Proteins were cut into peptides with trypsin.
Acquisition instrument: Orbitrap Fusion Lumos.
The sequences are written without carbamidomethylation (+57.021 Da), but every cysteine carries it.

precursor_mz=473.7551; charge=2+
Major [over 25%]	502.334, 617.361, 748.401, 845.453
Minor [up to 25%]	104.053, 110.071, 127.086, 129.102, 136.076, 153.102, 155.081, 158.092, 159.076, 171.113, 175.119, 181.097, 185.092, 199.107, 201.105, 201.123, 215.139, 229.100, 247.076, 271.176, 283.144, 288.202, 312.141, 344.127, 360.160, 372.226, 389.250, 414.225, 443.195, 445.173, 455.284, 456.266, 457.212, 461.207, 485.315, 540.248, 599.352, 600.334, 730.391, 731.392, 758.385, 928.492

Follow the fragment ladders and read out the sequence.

A precursor at m/z 473.7551 with charge 2+ means a neutral mass of 945.496 Da.

Here is the y series, read from the C-terminus and starting from water plus a proton (19.018):
y1 175.119: +156.101 = R
y2 288.202: +113.083 = L/I
y3 389.250: +101.048 = T
y4 502.334: +113.084 = L/I
y5 617.361: +115.027 = D
y6 748.401: +131.040 = M
y7 845.453: +97.052 = P
What is left from the last y ion to MH+: 101.05 = T

b fragments, read from the N-terminus, starting with one proton (1.007):
b2 199.107: +198.100 = a gap, perhaps P + T
b4 445.173: +246.066 = a gap, perhaps D + M

The match is the peptide TPMDLTIR. Its calculated mass is 945.495 Da. Telling L from I takes more than these masses.

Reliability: secure
Explained peaks:
imm. M: 104.05
y1-NH3: 158.09
a2: 171.11
y1: 175.12
b2-H2O: 181.10
b2: 199.11
internal PM-CO: 201.11
internal LT: 215.14
internal PM: 229.10
internal MD: 247.08
y2-NH3: 271.18
y2: 288.20
b3-H2O: 312.14
internal PMD: 344.13
internal MDL: 360.16
y3-NH3: 372.23
y3: 389.25
y7-H2O++: 414.23
b4: 445.17
internal PMDL: 457.21
internal MDLT: 461.21
y4: 502.33
b5-H2O: 540.25
y5-H2O: 599.35
y5-NH3: 600.33
y5: 617.36
y6-H2O: 730.39
y6: 748.40
y7: 845.45